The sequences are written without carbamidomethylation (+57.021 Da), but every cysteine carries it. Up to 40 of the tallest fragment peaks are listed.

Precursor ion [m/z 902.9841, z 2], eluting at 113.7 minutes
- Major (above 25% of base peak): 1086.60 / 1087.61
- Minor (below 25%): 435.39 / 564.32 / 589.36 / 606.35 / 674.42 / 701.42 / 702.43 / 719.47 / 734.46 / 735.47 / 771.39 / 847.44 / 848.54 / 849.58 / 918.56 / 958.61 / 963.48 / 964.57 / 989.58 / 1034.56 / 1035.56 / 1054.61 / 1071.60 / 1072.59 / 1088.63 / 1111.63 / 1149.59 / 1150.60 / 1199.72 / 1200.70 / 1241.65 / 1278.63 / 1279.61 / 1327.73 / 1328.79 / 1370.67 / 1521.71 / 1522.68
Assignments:
* 435.39 = y3+ +PYR
* 564.32 = y4+ +E
* 734.46 = y6+ +GL
* 847.44 = y7+ +L
* 918.56 = y8+ +A
* 989.58 = y9+ +A
* 1086.60 = y10+ +P
* 1199.72 = y11+ +L
* 1327.73 = y12+ +Q
* 606.35 = b5+
* 719.47 = b6+ +L
* 958.61 = b9+ +PAA
* 1071.60 = b10+ +L
* 1241.65 = b12+ +GL
* 1370.67 = b13+ +E
* 589.36 = b5-NH3+
* 701.42 = b6-H2O+
* 702.43 = b6-NH3+
* 1054.61 = b10-NH3+
* 1111.63 = b11-NH3+
* 735.47 = y6+ M+1
* 848.54 = y7+ M+1
* 1072.59 = b10+ M+1
* 1087.61 = y10+ M+1
* 1200.70 = y11+ M+1
* 1328.79 = y12+ M+1
Top candidate: INSYQLPAALGLEPYR - very strong, 99%
Modifications: none
Error: +0.9 ppm
Matched intensity: 85%
Bonds covered: 9 of 15

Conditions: The sample derives from Drosophila melanogaster. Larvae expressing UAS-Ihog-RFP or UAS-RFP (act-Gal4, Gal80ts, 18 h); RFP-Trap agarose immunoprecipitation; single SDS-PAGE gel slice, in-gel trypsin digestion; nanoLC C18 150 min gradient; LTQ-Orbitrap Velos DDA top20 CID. Recorded for this sample: material: whole larvae; genotype: act-Gal4, Gal80ts > UAS-Ihog-RFP; treatment: RFP-Trap pull-down of Ihog-RFP; time: 18 h transgene expression; extract: RFP-Trap immunoprecipitate. Digestion of the proteins employed trypsin. MS2 spectra: CID, acquired on LTQ Orbitrap Velos. Fragment tolerance: 0.5 m/z.